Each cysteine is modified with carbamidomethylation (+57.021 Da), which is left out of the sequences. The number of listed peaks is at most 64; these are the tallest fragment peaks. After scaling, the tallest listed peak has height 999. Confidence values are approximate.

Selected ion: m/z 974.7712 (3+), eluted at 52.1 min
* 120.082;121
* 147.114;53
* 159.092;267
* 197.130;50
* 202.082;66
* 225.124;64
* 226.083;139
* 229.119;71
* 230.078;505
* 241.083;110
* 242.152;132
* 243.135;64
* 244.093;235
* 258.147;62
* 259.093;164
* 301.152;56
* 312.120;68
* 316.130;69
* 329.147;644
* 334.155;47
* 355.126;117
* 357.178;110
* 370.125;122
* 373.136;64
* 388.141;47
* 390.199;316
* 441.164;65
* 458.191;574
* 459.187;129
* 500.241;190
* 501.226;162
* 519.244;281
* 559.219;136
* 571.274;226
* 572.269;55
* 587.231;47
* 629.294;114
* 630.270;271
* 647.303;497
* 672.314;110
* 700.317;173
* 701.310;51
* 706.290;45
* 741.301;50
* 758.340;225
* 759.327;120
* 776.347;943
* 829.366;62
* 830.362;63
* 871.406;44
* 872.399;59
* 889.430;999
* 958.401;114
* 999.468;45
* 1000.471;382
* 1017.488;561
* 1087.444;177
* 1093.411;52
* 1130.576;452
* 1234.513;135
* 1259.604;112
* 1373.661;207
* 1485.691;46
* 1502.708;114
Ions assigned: 147.114: y1 | 390.199: y3 | 519.244: y4 | 647.303: y5 | 776.347: y6 | 889.430: y7 | 1017.488: y8 | 1130.576: y9 | 1373.661: y11 | 1502.708: y12 | 230.078: b2 | 329.147: b3 | 458.191: b4 | 571.274: b5 | 700.317: b6 | 829.366: b7 | 958.401: b8 | 1087.444: b9 | 1234.513: b10 | 258.147: y2-H2O | 629.294: y5-H2O | 630.270: y5-NH3 | 758.340: y6-H2O | 759.327: y6-NH3 | 872.399: y7-NH3 | 1000.471: y8-NH3 | 500.241: y8-H2O(2+) | 1485.691: y12-NH3 | 312.120: b3-NH3 | 441.164: b4-NH3 | 202.082: a2 | 301.152: a3 | 225.124: int EI-H2O | 226.083: int EN-H2O | 229.119: int VE | 241.083: int EE-H2O | 242.152: int LQ | 243.135: int EI | 244.093: int EN | 259.093: int EE | 316.130: int WE | 334.155: int FW | 355.126: int ENE-H2O | 357.178: int NEL | 373.136: int ENE | 559.219: int WENE | 120.082: imm. F | 159.092: imm. W | 830.362: b7 M+1
What it could be:
1. NDVEIEEEEFWENELQIEQENEK 99%
Modified residues: none
Intensity explained: 91%
Bond coverage: 19 of 22
From protein: Ras association domain-containing protein 8 (RASSF8, Q8NHQ8)
Measured neutral mass: 2921.292 Da

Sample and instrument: The sample was obtained from Homo sapiens. Digestion of the proteins employed trypsin. Note that fragmentation was by HCD.